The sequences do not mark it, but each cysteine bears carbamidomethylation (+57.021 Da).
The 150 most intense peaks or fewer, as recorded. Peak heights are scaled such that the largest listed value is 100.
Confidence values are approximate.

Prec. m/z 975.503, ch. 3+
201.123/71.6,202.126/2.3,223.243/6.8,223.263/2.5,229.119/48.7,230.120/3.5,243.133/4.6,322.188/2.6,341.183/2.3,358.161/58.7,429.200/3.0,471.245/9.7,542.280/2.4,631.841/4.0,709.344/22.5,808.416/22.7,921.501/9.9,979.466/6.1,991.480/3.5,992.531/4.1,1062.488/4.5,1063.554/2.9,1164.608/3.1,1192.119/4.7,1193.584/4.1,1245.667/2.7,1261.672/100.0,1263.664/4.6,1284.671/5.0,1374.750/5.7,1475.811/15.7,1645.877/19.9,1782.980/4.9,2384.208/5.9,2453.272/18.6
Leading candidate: DLELANDTAQAHGITLPTAALVQQMFR
Confidence in the match: 99%
Mods: none | Elemental formula: C127H206N36O41S | Monoisotopic mass: 2923.4862 Da | Share of listed intensity explained: 86% | Backbone bonds with an ion: 16 of 26 | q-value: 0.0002 | Protein match: Putative 2-hydroxy-3-oxopropionate reductase (garR, A0A060HIX3) | Protein's organism: Nitrososphaera viennensis | Observed mass: 2923.487 Da
Explained peaks: 201.123 is a2+; 202.126 is a2+ isotope; 229.119 is b2+; 230.120 is b2+ isotope; 243.133 is int LE; 322.188 is y2+; 341.183 is int PTAA; 358.161 is b3+; 471.245 is b4+; 542.280 is b5+; 709.344 is y5+; 808.416 is y6+; 921.501 is y7+; 992.531 is y8+; 1063.554 is y9+; 1164.608 is y10+; 1192.119 is y22++; 1261.672 is y11+; 1374.750 is y12+; 1475.811 is y13+; 1645.877 is y15+; 1782.980 is y16+

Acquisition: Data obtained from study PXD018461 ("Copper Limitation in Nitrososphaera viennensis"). Taxon: Nitrososphaera viennensis EN76. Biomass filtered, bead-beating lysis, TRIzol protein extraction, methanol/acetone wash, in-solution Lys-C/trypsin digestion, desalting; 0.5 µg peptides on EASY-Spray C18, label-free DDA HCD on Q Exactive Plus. Proteolysis: trypsin. Source instrument: Q Exactive Plus. The peak lists were processed by MaxQuant, which moves fragments of known charge to their 1+ m/z.